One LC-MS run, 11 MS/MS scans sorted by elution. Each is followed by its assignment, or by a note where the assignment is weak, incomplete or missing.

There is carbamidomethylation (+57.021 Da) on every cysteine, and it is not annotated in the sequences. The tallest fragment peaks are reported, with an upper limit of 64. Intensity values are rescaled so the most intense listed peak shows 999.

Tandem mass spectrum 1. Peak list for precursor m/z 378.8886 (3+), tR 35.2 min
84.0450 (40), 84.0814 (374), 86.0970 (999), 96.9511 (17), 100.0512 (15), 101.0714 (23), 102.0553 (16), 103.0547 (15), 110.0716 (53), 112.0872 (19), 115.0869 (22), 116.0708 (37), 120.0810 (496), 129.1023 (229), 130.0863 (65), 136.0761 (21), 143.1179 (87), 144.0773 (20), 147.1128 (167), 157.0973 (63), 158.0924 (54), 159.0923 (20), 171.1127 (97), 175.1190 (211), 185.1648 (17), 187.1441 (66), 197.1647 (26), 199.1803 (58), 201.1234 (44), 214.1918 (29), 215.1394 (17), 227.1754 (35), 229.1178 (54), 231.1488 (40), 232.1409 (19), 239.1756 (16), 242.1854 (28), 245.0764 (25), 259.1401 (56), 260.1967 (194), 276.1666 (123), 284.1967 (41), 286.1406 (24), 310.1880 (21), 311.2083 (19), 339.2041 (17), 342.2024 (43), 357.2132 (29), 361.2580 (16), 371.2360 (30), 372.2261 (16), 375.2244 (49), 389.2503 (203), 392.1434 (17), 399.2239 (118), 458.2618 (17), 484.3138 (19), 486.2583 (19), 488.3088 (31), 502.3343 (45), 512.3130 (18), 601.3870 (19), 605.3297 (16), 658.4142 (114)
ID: KLDEFLLTR [99%]
Backbone bonds with an ion: 7 of 8
Fragment ions:
84.0450	immonium E-H2O
84.0814	immonium K-NH3
86.0970	immonium L/I
102.0553	immonium E
112.0872	immonium R-NH3
120.0810	immonium F
158.0924	y1-NH3
175.1190	y1
187.1441	int LT-CO
199.1803	int LL-CO
201.1234	int LD-CO
214.1918	a2
215.1394	int LT
227.1754	int LL
229.1178	int LD
242.1854	b2
245.0764	int DE
259.1401	y2-NH3
276.1666	y2
339.2041	b3-H2O
357.2132	b3
371.2360	y3-H2O
372.2261	y3-NH3
389.2503	y3
392.1434	int DEF
458.2618	a4
486.2583	b4
502.3343	y4

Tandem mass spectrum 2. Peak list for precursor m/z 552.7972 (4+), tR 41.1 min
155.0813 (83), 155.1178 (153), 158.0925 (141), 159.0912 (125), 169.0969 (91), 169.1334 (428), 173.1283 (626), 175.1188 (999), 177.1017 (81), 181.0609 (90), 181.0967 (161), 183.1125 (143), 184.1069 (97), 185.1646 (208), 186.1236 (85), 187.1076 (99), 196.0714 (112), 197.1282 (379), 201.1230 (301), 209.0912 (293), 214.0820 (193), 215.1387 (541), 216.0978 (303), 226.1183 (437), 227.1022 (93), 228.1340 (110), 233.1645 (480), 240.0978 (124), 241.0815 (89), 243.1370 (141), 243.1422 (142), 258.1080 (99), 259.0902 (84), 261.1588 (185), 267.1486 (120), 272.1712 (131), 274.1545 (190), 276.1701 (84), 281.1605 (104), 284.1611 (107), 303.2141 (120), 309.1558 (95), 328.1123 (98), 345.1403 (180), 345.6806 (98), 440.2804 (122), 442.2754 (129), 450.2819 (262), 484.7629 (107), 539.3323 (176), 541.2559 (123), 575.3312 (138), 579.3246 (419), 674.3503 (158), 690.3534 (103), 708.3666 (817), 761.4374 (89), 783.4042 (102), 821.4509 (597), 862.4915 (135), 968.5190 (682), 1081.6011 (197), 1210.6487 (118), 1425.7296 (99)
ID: GSSLNKPVSQEIFIEEFKR [99%]
Backbone bonds with an ion: 10 of 18
Fragment ions:
158.0925	y1-NH3
175.1188	y1
214.0820	b3-H2O
281.1605	y4-H2O++
284.1611	int PVS
303.2141	y2
345.1403	int SQE
345.6806	y5-H2O++
450.2819	y3
484.7629	y7++
579.3246	y4
690.3534	y5-H2O
708.3666	y5
821.4509	y6
968.5190	y7
1081.6011	y8
1210.6487	y9
1425.7296	y11

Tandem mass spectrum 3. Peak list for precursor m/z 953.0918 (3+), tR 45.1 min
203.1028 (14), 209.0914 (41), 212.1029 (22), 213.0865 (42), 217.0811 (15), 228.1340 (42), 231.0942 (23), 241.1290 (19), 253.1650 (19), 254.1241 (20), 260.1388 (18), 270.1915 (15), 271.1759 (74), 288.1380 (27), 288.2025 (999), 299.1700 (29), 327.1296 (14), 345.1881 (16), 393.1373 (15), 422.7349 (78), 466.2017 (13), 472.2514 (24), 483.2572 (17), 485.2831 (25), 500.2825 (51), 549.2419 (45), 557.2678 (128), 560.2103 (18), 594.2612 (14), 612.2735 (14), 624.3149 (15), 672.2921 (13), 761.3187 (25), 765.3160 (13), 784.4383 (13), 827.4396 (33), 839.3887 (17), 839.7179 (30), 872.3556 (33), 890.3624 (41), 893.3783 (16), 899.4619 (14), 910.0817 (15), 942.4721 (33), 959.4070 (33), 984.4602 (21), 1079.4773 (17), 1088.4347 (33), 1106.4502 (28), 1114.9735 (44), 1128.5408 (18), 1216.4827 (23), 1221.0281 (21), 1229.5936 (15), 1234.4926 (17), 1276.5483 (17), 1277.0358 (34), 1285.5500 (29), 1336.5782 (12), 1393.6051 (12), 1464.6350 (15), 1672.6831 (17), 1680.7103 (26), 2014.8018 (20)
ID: EPDNRYDSEAGFTETWDSTRPDLR [90%]
Backbone bonds with an ion: 8 of 23
Fragment ions:
209.0914	b2-H2O
213.0865	int PD
217.0811	int SE
270.1915	y2-H2O
271.1759	y2-NH3
288.2025	y2
327.1296	int PDN
345.1881	int STR
422.7349	y7++
483.2572	y4-NH3
500.2825	y4
549.2419	int DNRY
594.2612	b5-H2O
612.2735	b5
761.3187	int PDNRYD
827.4396	y7-NH3
839.3887	y21+++
839.7179	y21+++ isotope
872.3556	b7-H2O
890.3624	b7
910.0817	y23+++
942.4721	y8-NH3
984.4602	y17++
1088.4347	b9-H2O
1128.5408	y9-NH3
1216.4827	b11-H2O
1229.5936	y10-NH3
1234.4926	b11
1277.0358	b22-NH3++

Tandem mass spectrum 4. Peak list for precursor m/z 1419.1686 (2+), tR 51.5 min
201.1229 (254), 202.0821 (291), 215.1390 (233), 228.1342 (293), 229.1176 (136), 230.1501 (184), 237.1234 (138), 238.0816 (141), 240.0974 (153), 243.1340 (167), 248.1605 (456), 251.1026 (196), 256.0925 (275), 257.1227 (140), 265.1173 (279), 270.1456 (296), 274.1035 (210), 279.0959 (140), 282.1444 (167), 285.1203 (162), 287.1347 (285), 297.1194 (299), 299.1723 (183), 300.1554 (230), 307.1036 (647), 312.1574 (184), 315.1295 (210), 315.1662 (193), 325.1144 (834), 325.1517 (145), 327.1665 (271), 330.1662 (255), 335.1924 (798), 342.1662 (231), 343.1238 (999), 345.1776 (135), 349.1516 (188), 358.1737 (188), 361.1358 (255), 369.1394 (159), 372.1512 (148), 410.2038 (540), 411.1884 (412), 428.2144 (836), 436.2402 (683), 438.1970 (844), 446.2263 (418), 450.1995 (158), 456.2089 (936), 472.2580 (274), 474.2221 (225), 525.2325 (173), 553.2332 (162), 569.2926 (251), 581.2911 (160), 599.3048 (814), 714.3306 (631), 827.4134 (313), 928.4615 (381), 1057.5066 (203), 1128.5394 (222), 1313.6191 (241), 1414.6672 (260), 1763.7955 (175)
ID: EGSSIINSTSVNAYTGQAETLDYTSTK [99%]
Backbone bonds with an ion: 14 of 26
Fragment ions:
201.1229	int SI
202.0821	int NS
215.1390	int TL
228.1342	int IN
229.1176	int LD
230.1501	y2-H2O
237.1234	int YT-CO
248.1605	y2
251.1026	int DY-CO
256.0925	b3-H2O
257.1227	int GQA
265.1173	int YT
274.1035	b3
279.0959	int DY
287.1347	int TGQ
312.1574	int TLD-H2O
315.1662	int INS
330.1662	int TLD
335.1924	y3
343.1238	b4-H2O
345.1776	int GSSI
349.1516	int NAY
358.1737	int TGQA
361.1358	b4
436.2402	y4
446.2263	a5
450.1995	int NAYT
456.2089	b5-H2O
474.2221	b5
569.2926	b6-H2O
581.2911	y5-H2O
599.3048	y5
714.3306	y6
827.4134	y7
928.4615	y8
1057.5066	y9
1128.5394	y10
1313.6191	y12
1414.6672	y13
1763.7955	b18-NH3

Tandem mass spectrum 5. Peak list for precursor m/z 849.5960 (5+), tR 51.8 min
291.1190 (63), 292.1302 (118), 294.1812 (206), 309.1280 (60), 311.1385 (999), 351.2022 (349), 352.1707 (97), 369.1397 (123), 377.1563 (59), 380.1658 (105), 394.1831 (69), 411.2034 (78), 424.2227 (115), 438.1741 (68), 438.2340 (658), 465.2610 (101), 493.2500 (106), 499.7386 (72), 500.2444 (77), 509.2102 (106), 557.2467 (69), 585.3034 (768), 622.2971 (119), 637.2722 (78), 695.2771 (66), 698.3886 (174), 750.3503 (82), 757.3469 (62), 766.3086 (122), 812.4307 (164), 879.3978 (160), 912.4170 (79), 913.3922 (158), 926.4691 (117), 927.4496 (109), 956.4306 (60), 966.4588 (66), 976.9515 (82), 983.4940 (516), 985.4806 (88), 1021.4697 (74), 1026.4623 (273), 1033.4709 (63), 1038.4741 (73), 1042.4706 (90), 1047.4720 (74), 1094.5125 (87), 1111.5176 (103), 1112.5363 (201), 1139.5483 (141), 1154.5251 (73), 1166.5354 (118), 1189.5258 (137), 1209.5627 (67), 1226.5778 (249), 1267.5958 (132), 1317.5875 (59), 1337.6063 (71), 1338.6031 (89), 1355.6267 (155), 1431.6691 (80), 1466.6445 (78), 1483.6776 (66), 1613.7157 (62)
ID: FYLAGNHEQEFLQYQHQQGGKQEQENEGNNIFSGFK [90%]
Backbone bonds with an ion: 15 of 35
Fragment ions:
292.1302	int QY
294.1812	y2
309.1280	int GNH
311.1385	b2
351.2022	y3
380.1658	int AGNH
394.1831	int QHQ
424.2227	b3
438.1741	int GNHE
438.2340	y4
509.2102	int NHEQ
557.2467	int QYQH
585.3034	y5
698.3886	y6
812.4307	y7
926.4691	y8
966.4588	y9-NH3
983.4940	y9
1042.4706	b9-H2O
1047.4720	y19-NH3++
1111.5176	y20-NH3++
1112.5363	y10
1189.5258	b10
1209.5627	y11-NH3
1226.5778	y11
1317.5875	b34+++
1337.6063	y12-H2O
1338.6031	y12-NH3
1355.6267	y12
1431.6691	b12-H2O
1466.6445	y13-NH3
1483.6776	y13

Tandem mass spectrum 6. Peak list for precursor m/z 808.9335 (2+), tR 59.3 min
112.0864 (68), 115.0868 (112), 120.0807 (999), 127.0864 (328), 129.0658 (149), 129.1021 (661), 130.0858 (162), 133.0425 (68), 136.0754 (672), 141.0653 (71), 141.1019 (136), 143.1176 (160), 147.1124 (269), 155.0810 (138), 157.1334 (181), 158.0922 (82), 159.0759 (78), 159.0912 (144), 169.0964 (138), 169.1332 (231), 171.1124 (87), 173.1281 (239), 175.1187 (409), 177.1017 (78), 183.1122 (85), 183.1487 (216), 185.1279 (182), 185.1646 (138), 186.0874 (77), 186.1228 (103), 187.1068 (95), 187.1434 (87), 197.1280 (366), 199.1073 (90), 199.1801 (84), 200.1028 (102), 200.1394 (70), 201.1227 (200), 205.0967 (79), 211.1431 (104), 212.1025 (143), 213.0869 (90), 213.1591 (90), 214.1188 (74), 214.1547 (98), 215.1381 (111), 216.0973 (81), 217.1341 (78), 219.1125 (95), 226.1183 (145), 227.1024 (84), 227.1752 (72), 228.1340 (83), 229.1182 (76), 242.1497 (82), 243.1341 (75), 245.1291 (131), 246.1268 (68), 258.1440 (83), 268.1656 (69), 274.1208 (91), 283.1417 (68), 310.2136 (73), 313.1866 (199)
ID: LAQLLCLSLEEAEK [60%]
Fragment ions:
129.1021	y1-H2O
130.0858	y1-NH3
133.0425	immonium C(cam)
147.1124	y1
157.1334	a2
185.1279	b2
258.1440	y2-H2O
313.1866	b3

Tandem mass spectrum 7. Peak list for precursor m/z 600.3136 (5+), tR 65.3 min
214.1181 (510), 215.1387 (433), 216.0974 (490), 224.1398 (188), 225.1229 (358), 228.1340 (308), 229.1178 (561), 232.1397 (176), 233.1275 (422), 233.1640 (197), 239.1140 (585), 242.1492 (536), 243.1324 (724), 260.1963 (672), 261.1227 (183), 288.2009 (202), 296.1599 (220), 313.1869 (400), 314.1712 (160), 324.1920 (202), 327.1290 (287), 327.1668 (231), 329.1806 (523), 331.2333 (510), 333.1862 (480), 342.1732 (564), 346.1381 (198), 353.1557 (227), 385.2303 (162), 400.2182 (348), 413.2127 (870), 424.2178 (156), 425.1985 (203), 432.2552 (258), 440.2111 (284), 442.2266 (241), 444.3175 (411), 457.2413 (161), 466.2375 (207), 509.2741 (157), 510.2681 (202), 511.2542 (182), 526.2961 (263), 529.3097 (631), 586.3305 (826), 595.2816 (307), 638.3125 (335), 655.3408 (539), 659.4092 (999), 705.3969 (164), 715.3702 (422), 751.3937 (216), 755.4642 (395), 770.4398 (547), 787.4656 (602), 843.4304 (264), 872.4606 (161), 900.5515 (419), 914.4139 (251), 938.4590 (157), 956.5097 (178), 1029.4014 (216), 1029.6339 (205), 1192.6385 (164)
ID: IDLACHIDGFIAAVAHTHVLQEGPVTGR [90%]
Backbone bonds with an ion: 11 of 27
Fragment ions:
229.1178	b2
232.1397	y2
242.1492	int AAV
313.1869	int AAVA
324.1920	b3-H2O
333.1862	y3
413.2127	y8-H2O++
432.2552	y4
529.3097	y5
586.3305	y6
715.3702	y7
751.3937	y14++
843.4304	y8
956.5097	y9
1192.6385	y11
Likely interfering peptide: NVQALEIELQSQLALK [z=3] - b2 214.1181, y2 260.1963, y3 331.2333, b3 342.1732, y4 444.3175, b5 526.2961, b6 655.3408, y6 659.4092, y7 787.4656, y8 900.5515

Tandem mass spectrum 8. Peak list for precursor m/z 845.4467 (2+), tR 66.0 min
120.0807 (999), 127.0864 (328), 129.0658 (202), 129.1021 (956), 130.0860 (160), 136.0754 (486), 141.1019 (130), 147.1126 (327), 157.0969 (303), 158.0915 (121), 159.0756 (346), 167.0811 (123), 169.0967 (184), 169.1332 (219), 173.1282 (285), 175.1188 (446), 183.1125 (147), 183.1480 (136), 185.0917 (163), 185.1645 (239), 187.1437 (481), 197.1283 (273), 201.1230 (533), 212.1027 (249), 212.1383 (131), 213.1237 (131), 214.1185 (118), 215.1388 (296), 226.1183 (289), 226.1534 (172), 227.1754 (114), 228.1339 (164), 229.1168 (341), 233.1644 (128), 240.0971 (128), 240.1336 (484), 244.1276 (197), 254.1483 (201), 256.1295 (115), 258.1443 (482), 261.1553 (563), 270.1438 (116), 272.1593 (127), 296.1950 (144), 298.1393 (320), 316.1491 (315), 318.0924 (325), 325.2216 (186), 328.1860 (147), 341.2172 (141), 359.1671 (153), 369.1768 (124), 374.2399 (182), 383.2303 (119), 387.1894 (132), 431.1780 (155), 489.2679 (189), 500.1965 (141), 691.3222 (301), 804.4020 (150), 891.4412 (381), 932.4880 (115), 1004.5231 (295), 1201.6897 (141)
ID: VGTLDSLLSLSDDLNK [99%]
Backbone bonds with an ion: 10 of 15
Fragment ions:
129.1021	a2
130.0860	y1-NH3
147.1126	y1
157.0969	b2
240.1336	b3-H2O
244.1276	y2-NH3
254.1483	int GTL-H2O
258.1443	b3
261.1553	y2
272.1593	int GTL
298.1393	int LDS-H2O
316.1491	int LDS
318.0924	int SDD
374.2399	y3
387.1894	int GTLD
431.1780	int LSDD
489.2679	y4
691.3222	y6
804.4020	y7
891.4412	y8
1004.5231	y9

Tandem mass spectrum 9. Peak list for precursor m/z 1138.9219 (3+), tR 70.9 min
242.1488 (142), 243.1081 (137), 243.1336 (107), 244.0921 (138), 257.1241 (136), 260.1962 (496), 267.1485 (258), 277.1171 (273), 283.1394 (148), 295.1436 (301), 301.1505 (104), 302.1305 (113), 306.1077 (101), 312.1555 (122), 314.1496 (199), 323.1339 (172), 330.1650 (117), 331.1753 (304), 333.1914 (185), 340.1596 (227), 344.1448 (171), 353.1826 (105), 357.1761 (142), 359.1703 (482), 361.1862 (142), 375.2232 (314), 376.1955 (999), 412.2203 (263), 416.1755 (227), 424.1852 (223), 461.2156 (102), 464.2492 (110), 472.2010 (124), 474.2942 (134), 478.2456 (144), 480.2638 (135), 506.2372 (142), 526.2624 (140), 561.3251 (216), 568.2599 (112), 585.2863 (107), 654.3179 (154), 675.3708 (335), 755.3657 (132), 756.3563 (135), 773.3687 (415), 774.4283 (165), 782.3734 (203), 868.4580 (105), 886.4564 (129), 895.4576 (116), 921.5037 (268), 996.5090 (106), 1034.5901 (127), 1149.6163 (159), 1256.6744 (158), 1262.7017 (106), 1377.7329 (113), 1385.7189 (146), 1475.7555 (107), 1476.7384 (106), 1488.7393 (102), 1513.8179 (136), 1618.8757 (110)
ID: NPQLQDLDIFVNYVEIKEGSLLLPHYNSR [90%]
Backbone bonds with an ion: 7 of 28
Fragment ions:
323.1339	b3-NH3
340.1596	b3
344.1448	int DLD
357.1761	int LQD
359.1703	y3-NH3
361.1862	int FVN
376.1955	y3
472.2010	int QDLD
755.3657	y6-H2O
756.3563	y6-NH3
773.3687	y6
868.4580	y7-H2O
886.4564	y7
1256.6744	y11
1385.7189	y12
1513.8179	y13

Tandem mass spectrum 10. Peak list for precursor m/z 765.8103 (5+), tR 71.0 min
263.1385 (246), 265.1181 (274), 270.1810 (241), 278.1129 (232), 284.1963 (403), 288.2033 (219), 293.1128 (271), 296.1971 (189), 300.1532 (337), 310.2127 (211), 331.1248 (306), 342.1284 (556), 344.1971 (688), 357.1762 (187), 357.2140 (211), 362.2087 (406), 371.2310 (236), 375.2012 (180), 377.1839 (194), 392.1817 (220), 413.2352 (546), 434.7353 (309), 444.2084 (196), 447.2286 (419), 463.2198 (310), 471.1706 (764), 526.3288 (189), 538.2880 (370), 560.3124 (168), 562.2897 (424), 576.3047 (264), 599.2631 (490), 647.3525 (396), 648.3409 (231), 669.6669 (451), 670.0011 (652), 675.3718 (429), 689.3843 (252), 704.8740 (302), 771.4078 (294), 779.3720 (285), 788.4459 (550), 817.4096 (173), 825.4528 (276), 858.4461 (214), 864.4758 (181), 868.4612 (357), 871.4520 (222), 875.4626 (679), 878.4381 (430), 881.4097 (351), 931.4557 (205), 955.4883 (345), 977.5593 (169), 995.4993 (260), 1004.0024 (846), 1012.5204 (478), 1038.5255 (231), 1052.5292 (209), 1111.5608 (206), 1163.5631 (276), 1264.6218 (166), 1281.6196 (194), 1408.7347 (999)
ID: LIGLEYVISENLFLTLPDEEKPLWHSHLYEVK [90%]
Backbone bonds with an ion: 10 of 31
Fragment ions:
284.1963	b3
300.1532	int GLE
331.1248	int SEN
342.1284	int PDE
344.1971	int FLT-H2O
357.1762	int ENL
357.2140	y3-H2O
362.2087	int FLT
375.2012	int NLF
392.1817	int EYV
444.2084	int ISEN
463.2198	int GLEY
471.1706	int PDEE
526.3288	b5
538.2880	y4
599.2631	int PDEEK
669.6669	y16+++
670.0011	y16+++ isotope
689.3843	b6
704.8740	y11++
771.4078	y6-NH3
788.4459	b7
858.4461	y7-NH3
875.4626	y7
955.4883	y15++
995.4993	y8-NH3
1004.0024	y16++
1012.5204	y8
1408.7347	y11

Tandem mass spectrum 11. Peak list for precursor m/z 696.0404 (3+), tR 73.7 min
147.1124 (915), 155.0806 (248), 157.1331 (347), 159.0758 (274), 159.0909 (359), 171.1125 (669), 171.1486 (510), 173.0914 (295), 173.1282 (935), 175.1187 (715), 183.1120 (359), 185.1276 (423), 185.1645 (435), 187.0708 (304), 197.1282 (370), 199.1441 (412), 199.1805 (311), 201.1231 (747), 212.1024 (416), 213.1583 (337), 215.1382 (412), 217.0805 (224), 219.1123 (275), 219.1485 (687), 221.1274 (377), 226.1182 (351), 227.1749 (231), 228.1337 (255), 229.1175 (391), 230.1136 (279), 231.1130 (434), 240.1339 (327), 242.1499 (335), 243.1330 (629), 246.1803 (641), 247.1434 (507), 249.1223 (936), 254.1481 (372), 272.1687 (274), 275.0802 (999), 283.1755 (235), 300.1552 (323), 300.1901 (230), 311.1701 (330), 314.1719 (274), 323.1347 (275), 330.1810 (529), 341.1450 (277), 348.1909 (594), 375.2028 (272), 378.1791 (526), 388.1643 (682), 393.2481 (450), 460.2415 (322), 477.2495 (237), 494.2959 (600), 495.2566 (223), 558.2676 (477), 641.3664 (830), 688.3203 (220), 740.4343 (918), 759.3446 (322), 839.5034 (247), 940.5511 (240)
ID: AVCNLFALEGATVVFTFVK [99%]
Backbone bonds with an ion: 10 of 18
Fragment ions:
147.1124	y1
171.1125	b2
197.1282	y3++
212.1024	int GAT-H2O
230.1136	int GAT
246.1803	y2
300.1552	int LEG
300.1901	int TVV
314.1719	int ALE
330.1810	int VFT-H2O
348.1909	int VFT
375.2028	int NLF
388.1643	int CNL
393.2481	y3
494.2959	y4
495.2566	int VFTF
558.2676	b5
641.3664	y5
740.4343	y6
759.3446	b7-NH3
839.5034	y7
940.5511	y8

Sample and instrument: Protease for the digest: trypsin. Fragmentation mode: HCD.